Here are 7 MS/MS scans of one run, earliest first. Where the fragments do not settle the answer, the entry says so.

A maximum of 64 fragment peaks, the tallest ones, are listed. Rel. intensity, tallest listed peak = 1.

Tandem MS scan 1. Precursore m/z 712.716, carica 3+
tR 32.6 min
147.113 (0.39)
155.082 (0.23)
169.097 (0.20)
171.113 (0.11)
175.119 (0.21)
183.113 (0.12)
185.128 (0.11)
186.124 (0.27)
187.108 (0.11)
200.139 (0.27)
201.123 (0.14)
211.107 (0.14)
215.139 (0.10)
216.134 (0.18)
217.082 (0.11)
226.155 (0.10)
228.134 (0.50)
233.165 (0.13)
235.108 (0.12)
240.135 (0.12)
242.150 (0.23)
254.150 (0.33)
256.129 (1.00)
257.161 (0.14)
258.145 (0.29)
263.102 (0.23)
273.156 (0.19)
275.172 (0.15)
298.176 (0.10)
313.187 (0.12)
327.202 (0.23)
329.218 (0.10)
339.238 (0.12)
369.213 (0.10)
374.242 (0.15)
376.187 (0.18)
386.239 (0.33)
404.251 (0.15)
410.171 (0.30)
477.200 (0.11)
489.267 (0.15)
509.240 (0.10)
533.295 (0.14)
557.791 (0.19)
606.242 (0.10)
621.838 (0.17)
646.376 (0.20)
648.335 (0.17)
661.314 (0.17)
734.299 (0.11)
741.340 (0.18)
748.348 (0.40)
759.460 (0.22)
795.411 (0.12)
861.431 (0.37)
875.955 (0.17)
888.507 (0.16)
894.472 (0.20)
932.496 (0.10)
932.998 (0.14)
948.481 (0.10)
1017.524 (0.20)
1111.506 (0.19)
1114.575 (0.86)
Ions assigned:
147.113  y_1
155.082  int PG
183.113  int IS-H2O
200.139  int VQ-CO
201.123  int IS
226.155  int KP
228.134  int VQ
235.108  int FD-CO
254.150  int PGV
256.129  b_2-NH3
257.161  y_2-H2O
258.145  y_2-NH3
263.102  int FD
273.156  b_2
275.172  y_2
369.213  b_3-NH3
374.242  y_3
376.187  int IFD
386.239  b_3
410.171  int FDF
489.267  y_4
509.240  int FDFV
557.791  y_11++
621.838  y_12++
648.335  b_5
661.314  y_6
748.348  y_7
795.411  b_6
861.431  y_8
875.955  y_16++
894.472  b_7
932.496  y_17++
932.998  y_17++ iso1
1017.524  y_10
1114.575  y_11
Plausible peptides:
1. (cam)-SKIFDFVKPGVISGDDVQK (low)
2. SK(cam)IFDFVKPGVISGDDVQK (very low)
Positional isomers that this scan does not fully resolve.
Neutral mass: 2135.126 Da

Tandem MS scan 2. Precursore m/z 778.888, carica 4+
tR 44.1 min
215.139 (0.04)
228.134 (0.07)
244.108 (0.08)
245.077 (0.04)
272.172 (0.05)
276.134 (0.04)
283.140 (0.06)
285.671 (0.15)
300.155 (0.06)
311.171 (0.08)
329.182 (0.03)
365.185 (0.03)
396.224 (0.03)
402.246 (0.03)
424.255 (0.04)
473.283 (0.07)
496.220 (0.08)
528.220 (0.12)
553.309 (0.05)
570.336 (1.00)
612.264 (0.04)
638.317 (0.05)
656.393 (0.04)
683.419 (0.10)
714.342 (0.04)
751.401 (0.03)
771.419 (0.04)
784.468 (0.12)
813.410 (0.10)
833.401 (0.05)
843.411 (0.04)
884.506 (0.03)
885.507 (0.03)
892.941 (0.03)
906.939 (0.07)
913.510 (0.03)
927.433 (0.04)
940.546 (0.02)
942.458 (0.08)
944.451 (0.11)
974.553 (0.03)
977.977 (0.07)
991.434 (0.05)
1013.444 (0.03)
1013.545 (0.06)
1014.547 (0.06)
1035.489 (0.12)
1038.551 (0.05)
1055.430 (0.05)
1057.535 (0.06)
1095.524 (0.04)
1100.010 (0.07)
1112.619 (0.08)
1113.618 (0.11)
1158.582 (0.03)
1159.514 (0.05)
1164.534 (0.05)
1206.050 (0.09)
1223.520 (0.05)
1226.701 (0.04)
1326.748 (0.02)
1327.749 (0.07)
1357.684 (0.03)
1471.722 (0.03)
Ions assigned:
215.139  int IT
228.134  int NL
245.077  int DE
276.134  int GFA
283.140  int PAN
285.671  y_5++
396.224  int LPAN
402.246  y_3
473.283  y_4
553.309  y_5-NH3
570.336  y_5
683.419  y_6
714.342  b_6
784.468  y_7
813.410  b_7
833.401  b_15++
906.939  b_16++
913.510  y_8
927.433  b_8-NH3
942.458  b_17++
944.451  b_8
977.977  b_18++
1035.489  b_19++
1057.535  b_9
1100.010  b_20++
1158.582  b_10
1164.534  b_21++
1206.050  b_22-H2O++
1357.684  b_12
1471.722  b_13
Plausible peptides:
1. DLDRDVVMITAQNHGFAADEETLPANLR selected as M+1 (very high)
Elemental formula: C132H211N39O46S; Theoretical neutral mass: 3110.5091 Da; Neutral mass: 3111.523 Da (M+1 peak); Residues whose order the peaks leave open: D1-V6, A11-Q12, H14-G15, N26-R28

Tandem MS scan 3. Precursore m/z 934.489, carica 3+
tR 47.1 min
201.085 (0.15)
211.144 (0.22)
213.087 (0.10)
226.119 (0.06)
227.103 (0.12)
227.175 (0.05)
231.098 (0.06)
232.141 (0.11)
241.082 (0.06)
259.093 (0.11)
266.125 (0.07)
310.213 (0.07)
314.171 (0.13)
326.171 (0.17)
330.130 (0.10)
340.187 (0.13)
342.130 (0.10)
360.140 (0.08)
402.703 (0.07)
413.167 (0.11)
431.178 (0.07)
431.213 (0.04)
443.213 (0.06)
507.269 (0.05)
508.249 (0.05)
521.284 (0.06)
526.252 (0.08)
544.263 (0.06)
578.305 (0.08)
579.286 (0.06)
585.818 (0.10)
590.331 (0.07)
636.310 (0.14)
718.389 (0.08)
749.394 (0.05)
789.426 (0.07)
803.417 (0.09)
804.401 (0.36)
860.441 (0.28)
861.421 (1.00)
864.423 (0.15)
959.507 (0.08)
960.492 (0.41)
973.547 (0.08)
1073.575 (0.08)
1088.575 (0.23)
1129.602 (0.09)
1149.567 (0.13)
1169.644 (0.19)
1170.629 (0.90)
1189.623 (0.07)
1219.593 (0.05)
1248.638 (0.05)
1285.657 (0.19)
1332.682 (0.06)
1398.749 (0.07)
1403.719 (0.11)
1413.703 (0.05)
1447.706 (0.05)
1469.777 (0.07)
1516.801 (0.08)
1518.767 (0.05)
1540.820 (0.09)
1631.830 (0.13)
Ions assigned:
201.085  int AE
211.144  int PL
213.087  int DP
227.103  int PE
227.175  int LI
231.098  int ET
232.141  y_2
241.082  int EE-H2O
259.093  int EE
266.125  int HQ
310.213  int PLV
314.171  b_3
326.171  int IDP
330.130  int AEE
340.187  int PEL
342.130  int EET-H2O
360.140  int EET
402.703  y_7++
431.178  int AEET
431.213  y_8++
443.213  b_4
507.269  y_4
526.252  b_5-H2O
544.263  b_5
578.305  y_5
585.818  y_11++
590.331  int PELIH
718.389  int PELIHQ
804.401  y_7
861.421  y_8
960.492  y_9
1073.575  y_10
1129.602  y_21++
1170.629  y_11
1285.657  y_12
1332.682  b_12
1398.749  y_13
1403.719  b_13
1469.777  y_14
1516.801  b_14
1540.820  y_15
1631.830  b_15
Plausible peptides:
1. IAEETPELIHQAAIDPLVGPQ(deam)AFQGR (moderate)
2. IAEETPELIHQAAIDPLVGPQAFQ(deam)GR (very low)
Positional isomers that this scan does not fully resolve.
Neutral mass: 2800.445 Da

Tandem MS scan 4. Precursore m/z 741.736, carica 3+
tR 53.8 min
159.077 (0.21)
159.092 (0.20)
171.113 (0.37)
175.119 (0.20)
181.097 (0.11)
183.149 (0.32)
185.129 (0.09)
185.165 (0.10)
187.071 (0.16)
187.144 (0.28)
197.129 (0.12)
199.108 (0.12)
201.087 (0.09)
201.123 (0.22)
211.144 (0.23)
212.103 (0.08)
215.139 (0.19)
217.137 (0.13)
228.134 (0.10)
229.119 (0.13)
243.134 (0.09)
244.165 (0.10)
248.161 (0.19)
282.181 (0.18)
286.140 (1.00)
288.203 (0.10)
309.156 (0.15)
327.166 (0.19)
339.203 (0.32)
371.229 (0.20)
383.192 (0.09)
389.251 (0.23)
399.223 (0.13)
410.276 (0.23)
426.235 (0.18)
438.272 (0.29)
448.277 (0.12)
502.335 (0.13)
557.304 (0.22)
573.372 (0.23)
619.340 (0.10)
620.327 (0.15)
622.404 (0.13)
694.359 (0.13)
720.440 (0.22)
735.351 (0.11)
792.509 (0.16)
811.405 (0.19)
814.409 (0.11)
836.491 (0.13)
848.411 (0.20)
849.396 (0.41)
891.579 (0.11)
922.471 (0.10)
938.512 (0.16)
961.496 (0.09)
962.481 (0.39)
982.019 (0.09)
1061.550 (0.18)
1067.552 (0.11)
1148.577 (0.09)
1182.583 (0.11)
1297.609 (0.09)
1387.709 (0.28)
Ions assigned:
171.113  b_2
228.134  int AGV
248.161  y_2
282.181  int PIA
286.140  b_3
309.156  int PTQ-H2O
327.166  int PTQ
339.203  int PIAG
371.229  a_4
399.223  b_4
426.235  int VPTQ
438.272  int PIAGV
448.277  y_4
620.327  y_6
694.359  y_13++
735.351  y_7
836.491  b_9
849.396  y_8
962.481  y_9
1061.550  y_10
1387.709  y_13
Plausible peptides:
1. GLDLPIAGVPTQVINDGN(deam)SITK (high)
Elemental formula: C97H163N25O34; Theoretical neutral mass: 2222.1794 Da; Neutral mass: 2222.186 Da; Residues whose order the peaks leave open: G1-L2, P5-V9, P10-Q12, G17-N18, S19-I20, T21-K22

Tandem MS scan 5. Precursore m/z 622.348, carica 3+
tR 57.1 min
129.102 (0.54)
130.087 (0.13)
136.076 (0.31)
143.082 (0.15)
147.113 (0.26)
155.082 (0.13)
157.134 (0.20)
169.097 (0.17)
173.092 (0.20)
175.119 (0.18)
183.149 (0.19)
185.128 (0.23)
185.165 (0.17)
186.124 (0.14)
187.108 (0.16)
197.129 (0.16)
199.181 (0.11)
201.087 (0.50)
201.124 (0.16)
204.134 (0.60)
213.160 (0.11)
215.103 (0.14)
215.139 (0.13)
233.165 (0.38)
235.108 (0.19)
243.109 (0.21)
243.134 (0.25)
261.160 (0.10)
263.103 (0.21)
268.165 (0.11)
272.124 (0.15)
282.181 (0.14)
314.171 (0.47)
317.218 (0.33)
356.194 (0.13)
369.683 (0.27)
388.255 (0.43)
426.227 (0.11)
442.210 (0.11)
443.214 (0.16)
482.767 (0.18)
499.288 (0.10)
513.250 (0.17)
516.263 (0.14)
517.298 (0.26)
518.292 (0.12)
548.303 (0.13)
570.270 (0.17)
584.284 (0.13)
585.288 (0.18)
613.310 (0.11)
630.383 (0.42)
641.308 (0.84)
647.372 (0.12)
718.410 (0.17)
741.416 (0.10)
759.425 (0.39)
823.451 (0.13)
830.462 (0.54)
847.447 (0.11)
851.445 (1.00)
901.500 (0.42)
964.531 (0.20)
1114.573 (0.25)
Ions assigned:
129.102  y_1-H2O
130.087  y_1-NH3
143.082  int AA
147.113  y_1
155.082  int GP
157.134  int IA-CO
169.097  b_2
173.092  int AE-CO
185.128  int IA
186.124  y_2-H2O
187.108  y_2-NH3
201.087  int AE
204.134  y_2
215.139  int EL-CO
243.134  int EL
268.165  int GPL
272.124  int AAE
282.181  b_3
314.171  int AEL
317.218  y_3
388.255  y_4
442.210  int PIAC(cam)
443.214  int AELE
499.288  y_5-H2O
513.250  b_5
517.298  y_5
570.270  int PIAC(cam)AG
584.284  b_6
613.310  a_7
630.383  y_6
641.308  b_7
741.416  y_7-H2O
759.425  y_7
823.451  a_9
830.462  y_8
851.445  b_9
901.500  y_9
964.531  b_10
Plausible peptides:
1. APIAC(cam)AGPLLAAELEALGK (very high)
Elemental formula: C83H141N21O25S; Theoretical neutral mass: 1864.0128 Da; Neutral mass: 1864.022 Da; Residues whose order the peaks leave open: A1-P2, A4-C5, P8-L9

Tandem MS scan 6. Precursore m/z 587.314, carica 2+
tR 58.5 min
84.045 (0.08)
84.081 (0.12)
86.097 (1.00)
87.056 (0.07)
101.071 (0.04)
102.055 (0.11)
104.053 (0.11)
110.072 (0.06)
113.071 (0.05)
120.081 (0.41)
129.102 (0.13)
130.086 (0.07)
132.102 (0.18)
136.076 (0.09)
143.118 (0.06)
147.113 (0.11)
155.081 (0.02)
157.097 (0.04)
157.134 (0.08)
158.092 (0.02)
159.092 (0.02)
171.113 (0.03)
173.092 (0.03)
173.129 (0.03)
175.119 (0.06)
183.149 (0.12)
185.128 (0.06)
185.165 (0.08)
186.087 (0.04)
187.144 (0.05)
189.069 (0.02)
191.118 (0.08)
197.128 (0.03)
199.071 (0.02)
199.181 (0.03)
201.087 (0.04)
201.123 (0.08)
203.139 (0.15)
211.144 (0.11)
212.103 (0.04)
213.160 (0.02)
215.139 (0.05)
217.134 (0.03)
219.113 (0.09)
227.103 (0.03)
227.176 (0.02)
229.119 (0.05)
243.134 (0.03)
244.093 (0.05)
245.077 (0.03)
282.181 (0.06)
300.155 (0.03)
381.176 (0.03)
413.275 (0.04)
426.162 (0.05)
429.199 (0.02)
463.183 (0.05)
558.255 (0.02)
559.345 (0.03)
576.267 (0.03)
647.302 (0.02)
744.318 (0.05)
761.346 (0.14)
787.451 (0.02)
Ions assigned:
84.045  E-H2O immonium
86.097  L/I immonium
87.056  N immonium
102.055  E immonium
120.081  F immonium
132.102  y_1
158.092  int AN-CO
173.092  int AE-CO
183.149  int PL-CO
185.128  y_2-H2O
186.087  int AN
191.118  a_2
201.087  int AE
201.123  int DI-CO
203.139  y_2
211.144  int PL
212.103  int NP
219.113  b_2
229.119  int DI
245.077  int ED
282.181  int PLA
300.155  int DIA
413.275  y_4
429.199  int AEDI
463.183  b_4
558.255  b_5-H2O
576.267  b_5
647.302  b_6
744.318  b_7-NH3
761.346  b_7
Plausible peptides:
1. FAEDIANPLAL (very high)
Elemental formula: C54H84N12O17; Theoretical neutral mass: 1172.6077 Da; Neutral mass: 1172.613 Da; Residues whose order the peaks leave open: F1-A2, E3-D4, P8-L9

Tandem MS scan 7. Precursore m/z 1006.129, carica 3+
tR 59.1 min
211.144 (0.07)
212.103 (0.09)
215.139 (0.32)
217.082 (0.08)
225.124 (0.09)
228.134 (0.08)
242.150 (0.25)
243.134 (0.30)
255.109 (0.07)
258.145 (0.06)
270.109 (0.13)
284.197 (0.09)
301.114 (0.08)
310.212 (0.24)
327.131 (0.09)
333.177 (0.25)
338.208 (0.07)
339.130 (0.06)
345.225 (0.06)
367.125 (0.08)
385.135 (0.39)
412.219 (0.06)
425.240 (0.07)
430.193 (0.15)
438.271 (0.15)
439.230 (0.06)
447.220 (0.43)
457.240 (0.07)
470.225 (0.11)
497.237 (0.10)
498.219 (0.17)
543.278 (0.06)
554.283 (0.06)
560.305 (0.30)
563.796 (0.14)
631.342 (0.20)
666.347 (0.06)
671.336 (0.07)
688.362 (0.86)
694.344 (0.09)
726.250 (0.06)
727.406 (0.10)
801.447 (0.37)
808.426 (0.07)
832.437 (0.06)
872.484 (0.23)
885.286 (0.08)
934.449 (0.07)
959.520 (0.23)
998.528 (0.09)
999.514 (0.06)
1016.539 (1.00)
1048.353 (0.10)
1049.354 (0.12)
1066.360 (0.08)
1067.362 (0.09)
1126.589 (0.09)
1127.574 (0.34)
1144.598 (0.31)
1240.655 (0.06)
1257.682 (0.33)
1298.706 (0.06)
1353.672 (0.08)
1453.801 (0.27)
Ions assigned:
211.144  int LP
215.139  a_2
225.124  b_2-H2O
228.134  int LN
242.150  int IQ
243.134  b_2
258.145  y_2-H2O
270.109  int PGD
301.114  int NGE
310.212  int LPV
333.177  y_3
338.208  b_3-H2O
385.135  int PGDD
425.240  b_4-H2O
430.193  y_4-NH3
438.271  int PVIQ
447.220  y_4
498.219  int PGDDL
543.278  y_5-NH3
560.305  y_5
563.796  y_12-H2O++
631.342  y_6
671.336  y_7-NH3
688.362  y_7
727.406  y_15++
801.447  y_8
872.484  y_9
885.286  b_7-H2O
959.520  y_10
998.528  y_11-H2O
999.514  y_11-NH3
1016.539  y_11
1048.353  b_8-H2O
1049.354  b_8-H2O iso1
1066.360  b_8
1067.362  b_8 iso1
1126.589  y_12-H2O
1127.574  y_12-NH3
1144.598  y_12
1240.655  y_13-NH3
1257.682  y_13
1453.801  y_15
Plausible peptides:
1. ELLSEYDYPGDDLPVIQGSALGALNGEK with an iron(III) ion in place of three protons (+52.911 Da); the site is not settled (high)
Neutral mass: 3015.365 Da

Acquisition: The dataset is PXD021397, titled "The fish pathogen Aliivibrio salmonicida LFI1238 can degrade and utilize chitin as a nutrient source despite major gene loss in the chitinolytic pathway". The sample material stems from Aliivibrio salmonicida LFI1238. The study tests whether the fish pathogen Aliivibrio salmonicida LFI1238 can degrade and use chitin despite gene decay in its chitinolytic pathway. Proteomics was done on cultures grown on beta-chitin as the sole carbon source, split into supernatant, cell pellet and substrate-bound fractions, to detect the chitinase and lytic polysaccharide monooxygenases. Sample details: strain: LFI1238; medium: minimal medium with 1% beta-chitin as sole carbon source; time: mid-exponential phase. The protein sample was treated with trypsin for digestion. For these measurements the instrument was Q Exactive and fragmentation was done by HCD.